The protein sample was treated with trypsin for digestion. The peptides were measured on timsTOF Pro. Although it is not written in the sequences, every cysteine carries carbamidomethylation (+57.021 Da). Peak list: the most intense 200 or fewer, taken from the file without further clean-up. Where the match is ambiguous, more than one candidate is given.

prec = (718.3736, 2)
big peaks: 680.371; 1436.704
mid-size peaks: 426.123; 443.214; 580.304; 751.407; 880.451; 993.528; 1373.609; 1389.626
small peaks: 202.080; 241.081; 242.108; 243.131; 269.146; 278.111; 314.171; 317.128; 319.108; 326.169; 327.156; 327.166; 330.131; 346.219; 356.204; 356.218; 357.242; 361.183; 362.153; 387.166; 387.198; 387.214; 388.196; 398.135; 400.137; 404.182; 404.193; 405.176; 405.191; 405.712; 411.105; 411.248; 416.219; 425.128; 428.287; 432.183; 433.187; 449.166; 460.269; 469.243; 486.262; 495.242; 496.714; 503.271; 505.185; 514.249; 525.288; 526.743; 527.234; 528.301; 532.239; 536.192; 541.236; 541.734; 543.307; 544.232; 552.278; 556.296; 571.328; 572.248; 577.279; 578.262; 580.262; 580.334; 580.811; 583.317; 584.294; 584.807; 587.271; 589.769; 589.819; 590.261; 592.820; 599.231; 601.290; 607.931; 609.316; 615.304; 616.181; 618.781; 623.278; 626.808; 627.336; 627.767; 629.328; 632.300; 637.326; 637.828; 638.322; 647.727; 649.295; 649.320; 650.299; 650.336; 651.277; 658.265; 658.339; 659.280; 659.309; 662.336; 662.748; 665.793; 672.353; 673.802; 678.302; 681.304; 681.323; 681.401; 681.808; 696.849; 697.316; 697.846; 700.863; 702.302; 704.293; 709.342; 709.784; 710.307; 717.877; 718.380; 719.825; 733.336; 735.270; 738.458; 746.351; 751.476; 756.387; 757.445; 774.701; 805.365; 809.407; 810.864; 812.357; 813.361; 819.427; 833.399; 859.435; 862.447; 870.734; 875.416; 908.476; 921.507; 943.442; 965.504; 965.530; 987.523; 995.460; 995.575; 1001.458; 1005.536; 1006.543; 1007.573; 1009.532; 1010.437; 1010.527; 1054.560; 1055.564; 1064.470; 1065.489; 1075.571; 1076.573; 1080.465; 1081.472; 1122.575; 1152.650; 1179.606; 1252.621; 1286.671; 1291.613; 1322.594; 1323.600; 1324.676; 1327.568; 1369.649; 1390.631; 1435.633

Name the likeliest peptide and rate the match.
1. LAEELEAPPVPDR, very high, 99%

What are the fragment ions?
y6 680.37, y8 880.45, y7 751.41, b4 443.21, y9 993.53, y8-H2O 862.45, y5 583.32, a5 528.30, b5 556.30, y10 1122.58, y3 387.20, y4 486.26, y4-NH3 469.24, internal-AEE 330.13, b3 314.17

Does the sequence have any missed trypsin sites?
None present.

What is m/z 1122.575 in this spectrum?
m/z 1122.575 is assigned as y10, that is, the last 10 residues (ELEAPPVPDR), charge 1+.

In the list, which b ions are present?
b3, b4 and b5.